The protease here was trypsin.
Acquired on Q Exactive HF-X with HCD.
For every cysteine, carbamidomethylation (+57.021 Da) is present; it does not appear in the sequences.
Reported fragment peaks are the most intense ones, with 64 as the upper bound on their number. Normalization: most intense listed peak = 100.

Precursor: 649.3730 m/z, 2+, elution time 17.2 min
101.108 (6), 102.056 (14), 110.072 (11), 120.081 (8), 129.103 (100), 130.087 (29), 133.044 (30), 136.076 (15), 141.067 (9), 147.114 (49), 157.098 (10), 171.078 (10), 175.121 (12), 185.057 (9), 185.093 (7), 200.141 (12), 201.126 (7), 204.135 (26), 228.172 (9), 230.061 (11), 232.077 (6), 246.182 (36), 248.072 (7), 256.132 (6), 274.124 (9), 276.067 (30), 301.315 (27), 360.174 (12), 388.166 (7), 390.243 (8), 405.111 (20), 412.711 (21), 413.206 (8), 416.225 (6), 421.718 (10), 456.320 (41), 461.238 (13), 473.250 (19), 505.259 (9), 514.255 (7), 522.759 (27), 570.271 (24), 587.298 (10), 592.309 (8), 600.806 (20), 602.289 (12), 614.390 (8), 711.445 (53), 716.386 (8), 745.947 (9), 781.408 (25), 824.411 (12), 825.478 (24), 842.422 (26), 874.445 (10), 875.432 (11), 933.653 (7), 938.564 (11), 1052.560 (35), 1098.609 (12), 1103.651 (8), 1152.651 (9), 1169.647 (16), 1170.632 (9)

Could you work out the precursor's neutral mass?
A neutral mass of 1296.731 Da follows from (m/z − 1.00728) × 2.

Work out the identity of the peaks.
147.11 (y1 +K), 246.18 (y2 +V), 456.32 (y4 +PI), 614.39 (y6 +AS), 711.45 (y7 +P), 825.48 (y8 +N), 938.56 (y9 +L), 1098.61 (y10 +C), 1169.65 (y11 +A), 200.14 (b2 +KA), 360.17 (b3 +C), 473.25 (b4 +L), 587.30 (b5 +N), 842.42 (b8 +PAS), 421.72 (b8^2), 1052.56 (b10 +PI), 129.10 (y1-H2O), 130.09 (y1-NH3), 228.17 (y2-H2O), 570.27 (b5-NH3), 824.41 (b8-H2O), 412.71 (b8-H2O^2), 413.21 (b8-NH3^2), 461.24 (b9-H2O^2), 101.11 (a1), 157.10 (int(SP-CO)), 185.09 (int(SP)), 232.08 (int(AC)), 256.13 (int(PAS)), 274.12 (int(CL)), 388.17 (int(CLN)), 133.04 (C(cam) immonium)

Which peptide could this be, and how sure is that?
KACLNPASPIVK
Match probability: 0.99